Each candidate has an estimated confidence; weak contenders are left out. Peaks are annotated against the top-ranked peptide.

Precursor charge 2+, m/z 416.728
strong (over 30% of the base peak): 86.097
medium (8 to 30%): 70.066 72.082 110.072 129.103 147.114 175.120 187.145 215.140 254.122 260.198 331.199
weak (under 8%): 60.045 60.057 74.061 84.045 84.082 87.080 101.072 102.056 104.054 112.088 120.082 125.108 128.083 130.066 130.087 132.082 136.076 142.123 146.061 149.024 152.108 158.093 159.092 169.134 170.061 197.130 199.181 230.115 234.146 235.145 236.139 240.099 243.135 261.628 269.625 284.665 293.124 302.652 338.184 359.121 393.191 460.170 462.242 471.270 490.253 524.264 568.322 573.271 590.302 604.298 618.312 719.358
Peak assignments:
147.114	y1 +K
260.198	y2 +I
490.253	y4 +DD
618.312	y5 +Q
719.358	y6 +T
215.140	b2 +LT
129.103	y1-H2O
130.087	y1-NH3
197.130	b2-H2O
187.145	a2
230.115	internal-TQ
359.121	internal-QDD
460.170	internal-TQDD
74.061	T immonium
84.045	Q-NH3 immonium
84.082	K-NH3 immonium
86.097	L/I immonium
101.072	Q immonium
Peptide call: LTQDDIK, probability 0.98
Molecular formula: C35H61N9O14 | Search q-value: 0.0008 | From protein: tRNA (adenine(58)-N(1))-methyltransferase non-catalytic subunit TRM6 (TRMT6, Q9UJA5) | Protein positions: 106-112 | Species: Homo sapiens | Precursor neutral mass: 831.441 Da

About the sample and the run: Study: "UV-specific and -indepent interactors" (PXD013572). In terms of species, the sample is from Homo sapiens. The study defines how the transcription-coupled repair complex (CSB, CSA, UVSSA, TFIIH) assembles on DNA damage-stalled RNA polymerase II, using isogenic knockout U2OS cells. Label-free mass spectrometry of chromatin pull-downs identified UV-specific and UV-independent interactors of UVSSA, comparing UV-irradiated with mock-treated cells in four biological replicates. The runs here are all from UV-irradiated cells. Recorded for this sample: strain: U2OS Flp-In/T-REx; material: cells, chromatin-enriched fraction; treatment: UV-C irradiation; dose: 20 J/m2; time: 1 h after UV; medium: DMEM with 10% fetal bovine serum. The digest was prepared with trypsin. Data were collected with HCD fragmentation on Q Exactive.